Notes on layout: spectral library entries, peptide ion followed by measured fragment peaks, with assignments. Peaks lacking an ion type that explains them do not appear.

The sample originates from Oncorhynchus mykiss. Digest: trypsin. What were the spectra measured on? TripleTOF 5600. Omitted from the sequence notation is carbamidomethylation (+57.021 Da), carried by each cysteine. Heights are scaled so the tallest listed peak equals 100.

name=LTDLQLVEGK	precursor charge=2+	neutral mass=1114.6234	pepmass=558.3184
(204.135, 28) = y2
(217.083, 22) = internal TD
(312.161, 27) = b3-H2O
(315.168, 27) = y3-H2O
(333.177, 22) = y3
(432.238, 33) = y4
(545.334, 33) = y5
(571.310, 22) = b5
(673.389, 31) = y6
(786.477, 50) = y7
(901.503, 100) = y8
(1002.535, 50) = y9
Match probability: 0.99

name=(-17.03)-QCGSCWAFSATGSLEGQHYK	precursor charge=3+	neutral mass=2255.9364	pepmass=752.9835
(272.072, 62) = b2
(329.088, 29) = b3
(416.120, 25) = b4
(447.231, 50) = y3
(558.140, 31) = b5-H2O
(560.280, 19) = y10 2+
(841.411, 19) = y15 2+
(961.490, 50) = y8
(1018.488, 38) = y9
(1277.618, 100) = y12
(1424.666, 25) = y13
Match probability: 0.99

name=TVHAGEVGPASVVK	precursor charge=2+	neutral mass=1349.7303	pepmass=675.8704
(226.119, 19) = internal GPA
(246.184, 15) = y2
(320.171, 19) = b3-H2O
(338.184, 88) = b3
(432.288, 9) = y4
(600.377, 9) = y6
(657.398, 23) = y7
(694.359, 9) = b7
(751.363, 22) = b8
(942.531, 100) = y10
(1006.507, 34) = b11
(1013.571, 72) = y11
(1087.580, 9) = b12-H2O
(1150.615, 13) = y12
Match probability: 0.99